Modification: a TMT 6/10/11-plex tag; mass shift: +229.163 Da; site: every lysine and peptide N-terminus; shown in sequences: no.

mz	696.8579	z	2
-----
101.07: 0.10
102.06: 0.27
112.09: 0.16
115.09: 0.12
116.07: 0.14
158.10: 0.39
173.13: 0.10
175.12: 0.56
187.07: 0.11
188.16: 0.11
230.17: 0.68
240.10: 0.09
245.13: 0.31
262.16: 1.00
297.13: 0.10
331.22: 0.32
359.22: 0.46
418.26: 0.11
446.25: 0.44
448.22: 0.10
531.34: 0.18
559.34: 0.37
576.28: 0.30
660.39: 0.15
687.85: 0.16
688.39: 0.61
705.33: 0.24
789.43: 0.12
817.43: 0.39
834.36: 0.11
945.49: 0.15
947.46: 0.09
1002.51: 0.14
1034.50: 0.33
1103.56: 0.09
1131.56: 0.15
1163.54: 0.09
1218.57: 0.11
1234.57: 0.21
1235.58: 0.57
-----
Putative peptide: ESLEEQGESR, strong, 90%
Formula: C53[13C]4H94N15[15N]O24
Theoretical neutral mass: 1391.6731 Da
Cleavages seen: 9 of 9
Measured neutral mass: 1391.701 Da
Fragment annotation: 101.07 -> imm Q, 102.06 -> imm E, 112.09 -> imm R-NH3, 158.10 -> y1-NH3, 175.12 -> y1, 187.07 -> internal-GE, 230.17 -> intact tag, 245.13 -> y2-NH3, 262.16 -> y2, 331.22 -> a1, 359.22 -> b1, 418.26 -> a2, 446.25 -> b2, 448.22 -> y4, 531.34 -> a3, 559.34 -> b3, 576.28 -> y5, 660.39 -> a4, 687.85 -> p-H2O++, 688.39 -> b4, 705.33 -> y6, 789.43 -> a5, 817.43 -> b5, 945.49 -> b6, 947.46 -> y8, 1002.51 -> b7, 1034.50 -> y9, 1103.56 -> a8, 1131.56 -> b8

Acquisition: Peptides were produced with trypsin as the protease. Precursors were fragmented using HCD.